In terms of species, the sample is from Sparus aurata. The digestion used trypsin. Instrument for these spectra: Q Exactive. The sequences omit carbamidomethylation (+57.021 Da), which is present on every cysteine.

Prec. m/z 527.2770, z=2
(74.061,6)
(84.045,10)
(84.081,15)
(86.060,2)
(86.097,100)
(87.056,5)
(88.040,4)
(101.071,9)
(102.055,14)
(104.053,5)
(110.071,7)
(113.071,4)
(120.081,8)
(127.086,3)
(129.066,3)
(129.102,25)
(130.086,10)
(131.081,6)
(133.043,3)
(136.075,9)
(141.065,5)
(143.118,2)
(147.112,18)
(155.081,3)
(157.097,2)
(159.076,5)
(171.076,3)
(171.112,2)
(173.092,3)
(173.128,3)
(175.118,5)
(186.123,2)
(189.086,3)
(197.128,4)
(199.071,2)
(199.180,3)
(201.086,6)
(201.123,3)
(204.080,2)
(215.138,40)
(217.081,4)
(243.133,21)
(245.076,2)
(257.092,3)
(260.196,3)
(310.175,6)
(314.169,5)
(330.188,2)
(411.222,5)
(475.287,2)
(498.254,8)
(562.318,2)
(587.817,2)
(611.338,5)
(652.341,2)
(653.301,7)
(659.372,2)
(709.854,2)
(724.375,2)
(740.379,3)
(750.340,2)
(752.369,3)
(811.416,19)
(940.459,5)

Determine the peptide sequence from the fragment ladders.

Precursor m/z 527.2770 at 2+ works out to 1052.539 Da neutral mass.

y ions in order from the C-terminus, measured from water plus a proton (19.018):
y1 147.112: +128.094 = K
y2 310.175: +163.063 = Y
y3 411.222: +101.047 = T
y4 498.254: +87.032 = S
y5 611.338: +113.084 = L/I
y6 740.379: +129.041 = E
y7 811.416: +71.037 = A
y8 940.459: +129.043 = E
Step from the last y ion to MH+: 113.09 = L/I

The b ions, taken from the N-terminus, build up from a proton (1.007):
b2 243.133: +242.126 = possibly E + L/I, or K + N (order not shown)
b3 314.169: +71.036 = A

The assignment is LEAEISTYK, and calculation gives its mass as 1052.539 Da. The masses do not tell L from I, so that choice is not read from the ladders.

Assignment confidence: confident
Ions assigned: y(1) 147.112, y(2) 310.175, y(3) 411.222, y(4) 498.254, y(5) 611.338, y(6) 740.379, y(7) 811.416, y(8) 940.459, b(2) 243.133, b(3) 314.169, y(1)-H2O 129.102, y(1)-NH3 130.086, a(2) 215.138, internal ST-H2O 171.076, internal EA-CO 173.092, internal IS-CO 173.128, internal ST 189.086, internal EA 201.086, internal IS 201.123, T immonium 74.061, E-H2O immonium 84.045, K-NH3 immonium 84.081, L/I immonium 86.097, E immonium 102.055, Y immonium 136.075